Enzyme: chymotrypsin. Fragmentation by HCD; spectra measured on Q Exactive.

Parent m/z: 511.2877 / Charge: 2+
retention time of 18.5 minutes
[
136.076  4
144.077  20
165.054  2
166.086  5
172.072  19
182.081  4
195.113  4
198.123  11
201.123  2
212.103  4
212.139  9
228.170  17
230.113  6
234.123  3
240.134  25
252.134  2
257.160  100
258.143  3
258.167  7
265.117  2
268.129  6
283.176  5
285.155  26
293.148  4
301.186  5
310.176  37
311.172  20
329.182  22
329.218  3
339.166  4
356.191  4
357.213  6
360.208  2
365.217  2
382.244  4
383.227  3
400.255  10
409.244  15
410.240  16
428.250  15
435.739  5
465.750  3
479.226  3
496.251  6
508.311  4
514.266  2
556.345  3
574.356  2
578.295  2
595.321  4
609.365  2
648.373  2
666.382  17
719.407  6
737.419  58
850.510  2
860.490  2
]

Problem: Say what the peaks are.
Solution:
182.081,y1 +Y
310.176,y2 +K
409.244,y3 +V
508.311,y4 +V
609.365,y5 +T
666.382,y6 +G
737.419,y7 +A
850.510,y8 +I
172.072,b1 +[+57.0215]-N
285.155,b2 +I
356.191,b3 +A
514.266,b5 +GT
293.148,y2-NH3
648.373,y6-H2O
719.407,y7-H2O
360.208,y7-H2O 2+
268.129,b2-NH3
339.166,b3-NH3
496.251,b5-H2O
595.321,b6-H2O
144.077,a1
257.160,a2
201.123,internal-TV
212.103,internal-AGT-H2O
228.170,internal-VK
230.113,internal-AGT
240.134,internal-GTV-H2O
258.143,internal-GTV
329.182,internal-AGTV
357.213,internal-GTVV
136.076,Y immonium

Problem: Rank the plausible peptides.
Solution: [+57.0215]-NIAGTVVKY
Probability: 85%
Close rivals: nothing close